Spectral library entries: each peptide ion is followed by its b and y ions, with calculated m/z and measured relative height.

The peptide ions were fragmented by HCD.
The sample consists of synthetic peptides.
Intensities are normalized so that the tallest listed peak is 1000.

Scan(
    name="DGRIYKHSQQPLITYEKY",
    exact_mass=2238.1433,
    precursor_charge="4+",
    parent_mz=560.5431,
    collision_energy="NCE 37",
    mz=[607.307,310.176,703.330,439.219,543.278,712.376,437.558,602.282,816.414,605.304,641.838,655.834,182.081,329.157,733.399,479.249,442.241,405.207,352.169,362.521,435.733,577.808,465.253,475.253,768.918,301.645,513.779,870.458,1085.549,1213.607,929.498,957.490],
    rel=[1000,550,400,270,270,250,230,220,180,130,130,130,110,100,100,90,80,60,40,40,40,40,30,30,30,20,20,20,20,20,10,10],
    ion=["b10 2+","y2","y5","y3","b9 2+","b12 2+","b11 3+","y4","y6","b5","y10 2+","b11 2+","y1","b3","b6","b8 2+","b4","b10 3+","y5 2+","b9 3+","b7 2+","y9 2+","y7 2+","b12 3+","b13 2+","y4 2+","y8 2+","b7","b9","b10","y7","b8"]
)

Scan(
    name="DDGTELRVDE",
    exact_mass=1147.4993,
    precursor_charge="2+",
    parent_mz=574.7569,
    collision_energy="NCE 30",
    mz=[760.384,631.341,231.061,918.453,518.257,263.087,288.083,861.431,148.060,389.130,787.358,886.427,1001.453,362.156,518.173],
    rel=[1000,810,750,690,480,340,290,260,230,180,150,130,120,80,40],
    ion=["y6","y5","b2","y8","y4","y2","b3","y7","y1","b4","b7","b8","b9","y3","b5"]
)

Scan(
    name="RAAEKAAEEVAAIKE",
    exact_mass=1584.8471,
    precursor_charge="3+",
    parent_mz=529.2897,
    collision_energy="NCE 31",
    mz=[599.315,276.155,148.060,563.796,655.857,478.743,528.278,531.314,314.182,556.320,414.222,630.382,428.225,349.701,959.504,627.357,759.425,888.467,460.277,389.239,698.394,719.904,299.183,1197.622,827.437],
    rel=[1000,600,460,420,320,240,230,210,170,170,150,150,140,130,130,120,120,120,100,90,80,80,60,60,50],
    ion=["b12 2+","y2","y1","b11 2+","b13 2+","b9 2+","b10 2+","y5","b6 2+","b5","b8 2+","y6","b4","b7 2+","y9","b6","y7","y8","y4","y3","b7","b14 2+","b3","b12","b8"]
)